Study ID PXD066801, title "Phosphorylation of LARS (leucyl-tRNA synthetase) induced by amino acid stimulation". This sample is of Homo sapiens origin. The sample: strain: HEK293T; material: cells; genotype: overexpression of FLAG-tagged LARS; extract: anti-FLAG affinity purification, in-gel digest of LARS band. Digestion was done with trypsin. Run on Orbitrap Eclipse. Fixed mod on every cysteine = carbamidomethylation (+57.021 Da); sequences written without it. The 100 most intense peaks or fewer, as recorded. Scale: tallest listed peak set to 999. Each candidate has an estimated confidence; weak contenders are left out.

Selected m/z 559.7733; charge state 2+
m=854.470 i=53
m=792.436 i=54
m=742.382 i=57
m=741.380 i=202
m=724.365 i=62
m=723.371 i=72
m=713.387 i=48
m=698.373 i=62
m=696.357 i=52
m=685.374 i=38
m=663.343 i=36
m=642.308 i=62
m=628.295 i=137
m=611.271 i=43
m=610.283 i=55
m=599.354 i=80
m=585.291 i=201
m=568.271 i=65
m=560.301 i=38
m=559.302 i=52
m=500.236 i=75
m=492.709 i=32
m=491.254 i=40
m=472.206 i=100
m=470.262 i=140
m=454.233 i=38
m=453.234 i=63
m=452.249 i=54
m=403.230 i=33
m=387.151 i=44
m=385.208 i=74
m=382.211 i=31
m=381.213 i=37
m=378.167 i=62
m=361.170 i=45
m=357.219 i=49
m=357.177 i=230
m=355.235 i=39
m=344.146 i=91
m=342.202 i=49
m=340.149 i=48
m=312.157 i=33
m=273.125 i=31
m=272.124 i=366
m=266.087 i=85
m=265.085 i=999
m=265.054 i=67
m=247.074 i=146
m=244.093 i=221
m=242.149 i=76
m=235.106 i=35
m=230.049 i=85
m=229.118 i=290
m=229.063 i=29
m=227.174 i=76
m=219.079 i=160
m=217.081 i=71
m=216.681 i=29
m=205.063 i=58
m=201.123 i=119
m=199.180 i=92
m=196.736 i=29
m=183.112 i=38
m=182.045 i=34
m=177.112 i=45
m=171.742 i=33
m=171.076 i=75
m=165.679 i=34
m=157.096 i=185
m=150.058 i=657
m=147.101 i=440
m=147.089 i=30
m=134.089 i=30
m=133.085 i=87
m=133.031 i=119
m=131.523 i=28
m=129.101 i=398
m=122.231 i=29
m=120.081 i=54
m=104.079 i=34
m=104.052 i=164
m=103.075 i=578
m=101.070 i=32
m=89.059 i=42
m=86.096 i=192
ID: GVDLDQLLDM
Conf.: very strong
Other contenders: none in contention
Mods: none; Formula: C47H79N11O18S; Monoisotopic mass: 1117.5325 Da; Error: -0.4 ppm; Share of listed intensity explained: 62%; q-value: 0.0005; From protein: Small ribosomal subunit protein uS19 (RPS15, P62841); Location: 19-28; Neutral mass: 1117.532 Da
Peaks accounted for:
86.096	Imm-L/I
101.070	Imm-Q
104.052	Imm-M
129.101	a2
150.058	y1
157.096	b2
199.180	internal LL-28
201.123	internal DL-28
227.174	internal LL
229.118	internal DL
242.149	internal QL
244.093	internal DQ
247.074	y2-18
265.085	y2
266.087	y2 M+1
272.124	b3
273.125	b3 M+1
342.202	internal LLD
344.146	internal DLD
355.235	internal QLL
357.177	internal LDQ
378.167	y3
385.208	b4
470.262	internal LDQL
472.206	internal DLDQ
491.254	y4
500.236	b5
610.283	b6-18
611.271	b6-17
628.295	b6
713.387	a7
723.371	b7-18
724.365	b7-17
741.380	b7
742.382	b7 M+1
854.470	b8